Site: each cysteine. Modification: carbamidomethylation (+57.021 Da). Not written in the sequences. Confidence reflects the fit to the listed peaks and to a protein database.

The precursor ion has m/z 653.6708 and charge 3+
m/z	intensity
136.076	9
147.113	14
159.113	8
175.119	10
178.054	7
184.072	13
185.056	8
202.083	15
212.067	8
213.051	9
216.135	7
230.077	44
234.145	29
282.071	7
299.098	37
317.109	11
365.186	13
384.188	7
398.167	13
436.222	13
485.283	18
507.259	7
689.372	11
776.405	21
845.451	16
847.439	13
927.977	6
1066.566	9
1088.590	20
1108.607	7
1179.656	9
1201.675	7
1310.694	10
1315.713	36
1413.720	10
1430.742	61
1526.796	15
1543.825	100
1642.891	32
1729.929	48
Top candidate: NDSVLDNLSRPQLAAMSK
Assignment confidence: almost certain
Other possibilities: none found
Modifications: none; Theoretical neutral mass: 1957.9891 Da; Explained intensity: 77%; Protein match: Mitochondrial distribution and morphology protein 38 (MDM38, Q08179); Residues: 250-267; Organism: Saccharomyces cerevisiae
Fragment annotation: y1 (147.11), y2 (234.15), y3 (365.19), y4 (436.22), y5 (507.26), y8 (845.45), y10 (1088.59), y11 (1201.68), y12 (1315.71), y13 (1430.74), y14 (1543.83), y15 (1642.89), y16 (1729.93), b2 (230.08), b3 (317.11), y2-H2O (216.14), y13-NH3 (1413.72), y14-NH3 (1526.80), b2-H2O (212.07), b2-NH3 (213.05), b3-H2O (299.10), b4-H2O (398.17), a2 (202.08)

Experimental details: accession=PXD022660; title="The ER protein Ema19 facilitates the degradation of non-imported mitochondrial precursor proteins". The study's record names Chlamydomonas reinhardtii and Saccharomyces cerevisiae. Experimental condition: material: cell lysate; medium: full medium with 2% glucose; extract: GFP-Trap co-immunoprecipitation, on-bead tryptic digest. The digestion used trypsin. Analysis was carried out on Q Exactive HF. These are deconvoluted peaks, so an ion of higher charge, the precursor included, can appear at its 1+ m/z.